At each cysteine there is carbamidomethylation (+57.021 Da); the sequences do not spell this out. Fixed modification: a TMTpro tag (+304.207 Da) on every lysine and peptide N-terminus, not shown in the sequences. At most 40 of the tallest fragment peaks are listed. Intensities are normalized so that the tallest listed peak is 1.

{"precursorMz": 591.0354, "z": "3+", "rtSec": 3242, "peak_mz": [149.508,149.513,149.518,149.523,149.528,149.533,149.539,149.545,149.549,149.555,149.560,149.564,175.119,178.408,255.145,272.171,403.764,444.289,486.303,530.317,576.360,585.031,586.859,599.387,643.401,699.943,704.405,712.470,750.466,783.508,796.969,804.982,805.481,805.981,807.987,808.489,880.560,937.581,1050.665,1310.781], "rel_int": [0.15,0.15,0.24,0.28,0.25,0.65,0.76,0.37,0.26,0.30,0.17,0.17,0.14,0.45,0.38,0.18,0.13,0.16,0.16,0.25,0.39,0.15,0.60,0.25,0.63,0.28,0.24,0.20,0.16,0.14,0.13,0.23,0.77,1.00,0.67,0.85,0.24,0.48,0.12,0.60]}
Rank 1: RPYLGPALLLTPR (confidence 99%)
Molecular formula: C77[13C]7H140N20[15N]2O19
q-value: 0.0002
Protein: Retinoic acid-induced protein 1 (RAI1, Q7Z5J4)
Species: Homo sapiens
Observed mass: 1770.084 Da
Peak labels: y1 (175.119), y2-NH3 (255.145), y2 (272.171), y4 (486.303), b7²⁺ (530.317), precursor-H2O³⁺ (585.031), b8²⁺ (586.859), y5 (599.387), b9²⁺ (643.401), b10²⁺ (699.943), b3-NH3 (704.405), y6 (712.470), b11²⁺ (750.466), y7 (783.508), y8 (880.560), y9 (937.581), y10 (1050.665), y12 (1310.781)

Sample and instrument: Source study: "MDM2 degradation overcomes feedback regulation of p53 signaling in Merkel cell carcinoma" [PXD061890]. The sample is from Homo sapiens. Proteins were proteolysed with trypsin. Acquisition details: instrument Orbitrap Fusion Lumos, fragmentation HCD.